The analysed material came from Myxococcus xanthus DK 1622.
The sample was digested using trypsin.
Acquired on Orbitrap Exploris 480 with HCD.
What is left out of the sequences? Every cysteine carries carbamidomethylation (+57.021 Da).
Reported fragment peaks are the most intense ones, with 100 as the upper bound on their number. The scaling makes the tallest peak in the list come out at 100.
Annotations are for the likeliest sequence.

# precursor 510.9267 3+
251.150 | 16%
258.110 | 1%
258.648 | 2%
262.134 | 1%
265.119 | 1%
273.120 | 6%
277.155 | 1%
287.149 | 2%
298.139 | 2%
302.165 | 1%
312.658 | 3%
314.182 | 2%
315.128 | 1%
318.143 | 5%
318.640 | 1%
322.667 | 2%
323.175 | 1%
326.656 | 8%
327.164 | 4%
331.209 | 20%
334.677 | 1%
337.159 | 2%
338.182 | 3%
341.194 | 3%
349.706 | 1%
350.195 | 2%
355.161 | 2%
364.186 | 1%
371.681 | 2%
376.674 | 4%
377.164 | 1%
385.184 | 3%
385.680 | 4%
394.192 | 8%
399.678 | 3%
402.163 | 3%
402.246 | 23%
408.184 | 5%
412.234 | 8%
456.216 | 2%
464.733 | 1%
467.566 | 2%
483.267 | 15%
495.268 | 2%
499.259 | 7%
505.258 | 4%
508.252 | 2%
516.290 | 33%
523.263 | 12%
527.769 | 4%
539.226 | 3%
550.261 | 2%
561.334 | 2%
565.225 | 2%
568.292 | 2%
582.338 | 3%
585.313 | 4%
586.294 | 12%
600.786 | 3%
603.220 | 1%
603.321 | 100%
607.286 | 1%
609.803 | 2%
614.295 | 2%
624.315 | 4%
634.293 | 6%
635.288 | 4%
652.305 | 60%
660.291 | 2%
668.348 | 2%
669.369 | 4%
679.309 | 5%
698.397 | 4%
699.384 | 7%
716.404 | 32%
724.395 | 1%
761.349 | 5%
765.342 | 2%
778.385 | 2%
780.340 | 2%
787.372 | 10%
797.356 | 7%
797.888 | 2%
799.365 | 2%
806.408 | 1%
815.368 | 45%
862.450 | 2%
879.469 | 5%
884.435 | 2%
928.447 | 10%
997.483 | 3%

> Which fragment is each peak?
331.21: y3
402.25: y4
516.29: y5
258.65: y5²⁺
603.32: y6
302.17: y6²⁺
716.40: y7
879.47: y8
251.15: b2
338.18: b3
523.26: b5
262.13: b5²⁺
652.31: b6
326.66: b6²⁺
815.37: b7
408.18: b7²⁺
928.45: b8
464.73: b8²⁺
600.79: b11²⁺
314.18: y3-NH3
499.26: y5-NH3
585.31: y6-H2O
586.29: y6-NH3
698.40: y7-H2O
699.38: y7-NH3
350.20: y7-NH3²⁺
862.45: y8-NH3
634.29: b6-H2O
318.14: b6-NH3²⁺
797.36: b7-H2O
399.68: b7-NH3²⁺
456.22: b8-NH3²⁺
997.48: b9-H2O
495.27: a5
787.37: a7
258.11: int. QE
273.12: int. SGQ
277.16: int. YL
315.13: int. GQE
364.19: int. YLS
402.16: int. SGQE

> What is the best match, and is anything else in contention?
LHSGQEYLSNAVGR
Confidence: confident
Likely also present: EVSNQDIHSFSQSVAAGHK, charge 4, m/z 511.00; its peaks: y3 341.19, y4 412.23, y5 483.27, y6 582.34, y7 669.37